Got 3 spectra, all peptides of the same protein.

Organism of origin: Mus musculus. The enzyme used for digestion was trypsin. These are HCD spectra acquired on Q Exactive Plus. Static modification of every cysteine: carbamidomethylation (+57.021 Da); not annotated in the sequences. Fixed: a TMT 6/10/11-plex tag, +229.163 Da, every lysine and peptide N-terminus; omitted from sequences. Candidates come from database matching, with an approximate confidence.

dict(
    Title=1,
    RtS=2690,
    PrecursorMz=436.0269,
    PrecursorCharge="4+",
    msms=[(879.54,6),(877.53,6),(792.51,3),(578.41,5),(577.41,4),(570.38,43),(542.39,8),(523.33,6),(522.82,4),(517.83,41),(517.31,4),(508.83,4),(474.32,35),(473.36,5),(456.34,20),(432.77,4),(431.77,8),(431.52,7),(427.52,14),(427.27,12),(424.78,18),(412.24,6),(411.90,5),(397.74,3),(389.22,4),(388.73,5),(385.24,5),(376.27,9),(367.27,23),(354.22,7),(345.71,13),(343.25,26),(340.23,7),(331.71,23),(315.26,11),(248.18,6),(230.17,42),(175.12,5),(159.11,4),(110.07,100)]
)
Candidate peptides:
1. ILNHSVDKK: 99%
Explained peaks:
- Imm-H, 110.07
- tag ion, 230.17
- a1, 315.26
- b1, 343.25
- b4-17^2, 345.71
- b4^2, 354.22
- y2^2, 367.27
- y1, 376.27
- b5-18^2, 388.73
- b5-17^2, 389.22
- b5^2, 397.74
- y3^2, 424.78
- precursor-18^4, 431.52
- precursor-17^4, 431.77
- b2, 456.34
- y4^2, 474.32
- y5-18^2, 508.83
- y5^2, 517.83
- a3, 542.39
- b3, 570.38

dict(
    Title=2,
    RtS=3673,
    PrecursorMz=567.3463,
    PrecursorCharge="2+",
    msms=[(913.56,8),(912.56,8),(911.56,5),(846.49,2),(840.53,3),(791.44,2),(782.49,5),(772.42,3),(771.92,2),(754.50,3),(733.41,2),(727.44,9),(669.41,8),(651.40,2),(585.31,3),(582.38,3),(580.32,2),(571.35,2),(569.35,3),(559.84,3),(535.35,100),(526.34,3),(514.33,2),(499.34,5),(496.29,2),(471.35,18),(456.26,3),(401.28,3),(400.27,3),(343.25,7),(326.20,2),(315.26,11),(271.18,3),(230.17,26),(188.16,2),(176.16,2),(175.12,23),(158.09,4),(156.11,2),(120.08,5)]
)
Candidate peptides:
1. IGVM[Oxidation]SLIR: 99%
Explained peaks:
- y1-17, 158.09
- y1, 175.12
- tag ion, 230.17
- y2-17, 271.18
- a1, 315.26
- b1, 343.25
- b2, 400.27
- y3, 401.28
- a3, 471.35
- b3, 499.34
- precursor-64^2, 535.35
- y5-64, 571.35
- b4-64, 582.38
- b5-64, 669.41
- y7-64, 727.44
- b5, 733.41
- b6-64, 782.49
- y7, 791.44
- b6, 846.49

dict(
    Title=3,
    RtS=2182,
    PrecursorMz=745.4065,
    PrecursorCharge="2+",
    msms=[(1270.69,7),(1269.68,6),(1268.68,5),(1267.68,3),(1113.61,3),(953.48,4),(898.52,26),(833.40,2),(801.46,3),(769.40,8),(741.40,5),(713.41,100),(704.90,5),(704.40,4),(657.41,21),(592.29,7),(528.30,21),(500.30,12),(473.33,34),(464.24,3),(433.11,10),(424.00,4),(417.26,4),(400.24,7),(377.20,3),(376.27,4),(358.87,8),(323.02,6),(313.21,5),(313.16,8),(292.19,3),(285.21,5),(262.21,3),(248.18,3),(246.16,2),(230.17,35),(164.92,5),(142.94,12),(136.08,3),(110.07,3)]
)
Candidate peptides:
1. M[Oxidation]SQPGSPSPK: 99%
Explained peaks:
- tag ion, 230.17
- y1, 376.27
- b1, 377.20
- b2-64, 400.24
- b2, 464.24
- y2, 473.33
- b3-64, 528.30
- b3, 592.29
- y4, 657.41
- precursor-64^2, 713.41
- b6-64, 769.40
- y6, 801.46
- b6, 833.40
- y7, 898.52
- b8-64, 953.48
- y9, 1113.61

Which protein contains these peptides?
Chromodomain-helicase-DNA-binding protein 4 (Chd4, Q6PDQ2).